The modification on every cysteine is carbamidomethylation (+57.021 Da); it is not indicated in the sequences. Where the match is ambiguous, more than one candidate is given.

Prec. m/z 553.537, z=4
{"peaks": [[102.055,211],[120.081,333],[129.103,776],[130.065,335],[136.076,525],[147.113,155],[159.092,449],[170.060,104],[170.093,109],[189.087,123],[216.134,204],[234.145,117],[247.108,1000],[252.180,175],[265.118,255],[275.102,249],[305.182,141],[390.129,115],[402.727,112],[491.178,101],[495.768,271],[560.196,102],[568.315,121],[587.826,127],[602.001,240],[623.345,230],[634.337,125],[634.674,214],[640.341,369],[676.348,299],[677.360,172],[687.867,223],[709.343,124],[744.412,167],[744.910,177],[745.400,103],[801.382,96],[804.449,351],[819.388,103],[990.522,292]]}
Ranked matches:
- EYDTSKIEAAIWKEIEASK (0.99)
Modifications: none
Matched intensity: 69%
Bond coverage: 13 of 18
Source protein: Large ribosomal subunit protein bL19m (MRPL19, P49406)
Species: Homo sapiens
Neutral mass: 2210.119 Da
Residues whose order the peaks leave open: E1-Y2, S5-K6, A10-I11, E14-E16
Peak assignments:
102.055: a1
129.103: y1-H2O
136.076: Y immonium
147.113: y1
159.092: W immonium
189.087: internal TS
216.134: y2-H2O
234.145: y2
265.118: a2
275.102: b2-H2O
305.182: y3
390.129: b3-H2O
402.727: y7^2+
491.178: b4-H2O
495.768: y8^2+
568.315: y15^3+
587.826: y10^2+
602.001: y16^3+
623.345: y11^2+
640.341: y17^3+
676.348: y6
687.867: y12^2+
744.412: y13^2+
744.910: y13^2+ isotope
804.449: y7
819.388: b7-H2O
990.522: y8

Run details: Source organism: Homo sapiens. The sample: extract: whole proteome; method: triplex SILAC (light/medium/heavy), basic reversed-phase fractionation, Q Exactive; silac mix: light DMSO, medium lenalidomide 1 uM, heavy lenalidomide 10 uM; fraction: 07. Proteins were cut into peptides with trypsin. Fragmented by HCD.